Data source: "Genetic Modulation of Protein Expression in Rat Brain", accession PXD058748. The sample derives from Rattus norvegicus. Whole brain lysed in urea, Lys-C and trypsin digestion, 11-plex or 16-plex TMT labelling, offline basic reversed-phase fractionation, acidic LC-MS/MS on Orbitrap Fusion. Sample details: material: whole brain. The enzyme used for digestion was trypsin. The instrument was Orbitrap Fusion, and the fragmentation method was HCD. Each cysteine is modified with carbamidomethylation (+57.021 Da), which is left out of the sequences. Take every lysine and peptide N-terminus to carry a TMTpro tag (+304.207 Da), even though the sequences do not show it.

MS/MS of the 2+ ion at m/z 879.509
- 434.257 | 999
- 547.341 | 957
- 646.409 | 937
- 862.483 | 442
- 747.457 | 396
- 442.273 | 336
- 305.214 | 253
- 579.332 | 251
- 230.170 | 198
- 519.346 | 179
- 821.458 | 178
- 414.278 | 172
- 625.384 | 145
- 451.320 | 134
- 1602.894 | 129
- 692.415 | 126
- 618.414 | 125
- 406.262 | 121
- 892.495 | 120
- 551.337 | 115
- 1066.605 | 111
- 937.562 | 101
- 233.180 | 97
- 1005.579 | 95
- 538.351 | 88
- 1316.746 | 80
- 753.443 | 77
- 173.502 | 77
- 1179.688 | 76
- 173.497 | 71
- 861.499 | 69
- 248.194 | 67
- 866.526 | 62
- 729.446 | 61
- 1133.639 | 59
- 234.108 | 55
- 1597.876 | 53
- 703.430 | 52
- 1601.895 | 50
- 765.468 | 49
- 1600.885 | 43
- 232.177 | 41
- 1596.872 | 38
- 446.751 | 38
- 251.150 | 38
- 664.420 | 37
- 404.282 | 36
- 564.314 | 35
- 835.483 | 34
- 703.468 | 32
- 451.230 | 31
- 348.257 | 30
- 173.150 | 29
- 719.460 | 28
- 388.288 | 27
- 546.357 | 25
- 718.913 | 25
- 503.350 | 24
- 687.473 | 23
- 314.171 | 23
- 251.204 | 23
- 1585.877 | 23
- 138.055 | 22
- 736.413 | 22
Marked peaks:
- 305.214: tag ion
- 314.171: int LEA
- 414.278: a1
- 442.273: b1
- 446.751: b5++
- 451.230: int HLEA
- 451.320: y1
- 538.351: y2
- 551.337: a2
- 579.332: b2
- 625.384: y3
- 664.420: a3
- 692.415: b3
- 736.413: y4-NH3
- 753.443: y4
- 821.458: b4
- 866.526: y5
- 892.495: b5
- 937.562: y6
- 1005.579: b6
- 1066.605: y7
- 1133.639: b7
- 1179.688: y8
- 1316.746: y9
Interpretation: HHLEALQSSK (confident)
PTMs: only the fixed ones; Chemical formula: C65[13C]14H130N18[15N]4O22; Calculated monoisotopic mass: 1757.0081 Da; Bond coverage: 9 of 9; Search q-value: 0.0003; Source protein: Amphiphysin (Amph, O08838); Taxon: Rattus norvegicus; Neutral mass: 1757.003 Da; Residues whose order the peaks leave open: none